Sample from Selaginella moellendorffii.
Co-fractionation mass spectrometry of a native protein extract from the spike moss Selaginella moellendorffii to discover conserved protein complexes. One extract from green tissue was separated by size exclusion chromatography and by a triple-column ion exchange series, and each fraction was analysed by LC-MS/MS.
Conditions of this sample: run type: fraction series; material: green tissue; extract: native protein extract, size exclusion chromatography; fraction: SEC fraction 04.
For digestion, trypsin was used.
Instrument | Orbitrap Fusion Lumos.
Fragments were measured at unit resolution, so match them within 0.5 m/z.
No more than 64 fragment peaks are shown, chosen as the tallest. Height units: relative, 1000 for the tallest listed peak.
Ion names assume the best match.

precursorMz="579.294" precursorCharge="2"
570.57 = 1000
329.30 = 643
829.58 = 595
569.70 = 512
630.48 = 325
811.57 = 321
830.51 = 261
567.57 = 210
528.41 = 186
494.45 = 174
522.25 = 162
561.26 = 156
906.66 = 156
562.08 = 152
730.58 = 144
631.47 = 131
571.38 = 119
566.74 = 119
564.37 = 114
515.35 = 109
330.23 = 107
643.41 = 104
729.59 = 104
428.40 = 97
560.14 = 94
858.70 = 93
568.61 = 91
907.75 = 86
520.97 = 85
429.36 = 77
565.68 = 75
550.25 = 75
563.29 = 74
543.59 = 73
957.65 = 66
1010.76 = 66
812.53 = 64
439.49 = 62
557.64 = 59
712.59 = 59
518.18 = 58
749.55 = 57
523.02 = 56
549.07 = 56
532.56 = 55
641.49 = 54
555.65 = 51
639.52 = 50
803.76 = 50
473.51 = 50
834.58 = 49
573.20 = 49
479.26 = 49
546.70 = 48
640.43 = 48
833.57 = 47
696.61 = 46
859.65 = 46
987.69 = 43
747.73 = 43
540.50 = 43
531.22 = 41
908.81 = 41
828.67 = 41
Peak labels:
m/z 329.30: y3 +PGR
m/z 428.40: y4 +V
m/z 515.35: y5 +S
m/z 630.48: y6 +D
m/z 729.59: y7 +V
m/z 858.70: y8 +E
m/z 987.69: y9 +E
m/z 494.45: y9^2+
m/z 429.36: b4
m/z 528.41: b5 +V
m/z 643.41: b6 +D
m/z 730.58: b7 +S
m/z 829.58: b8 +V
m/z 811.57: b8-H2O
m/z 570.57: prec-H2O^2+
m/z 631.47: y6 M+1
m/z 812.53: b8-H2O M+1
m/z 830.51: b8 M+1
m/z 859.65: y8 M+1
Match: GIEEVDSVPGR, 99%
Mods: none; Molecular formula: C48H80N14O19; Calculated mass: 1156.5724 Da; Share of listed intensity explained: 54%; Precursor neutral mass: 1156.573 Da; Residues whose order the peaks leave open: G1-I2, P9-R11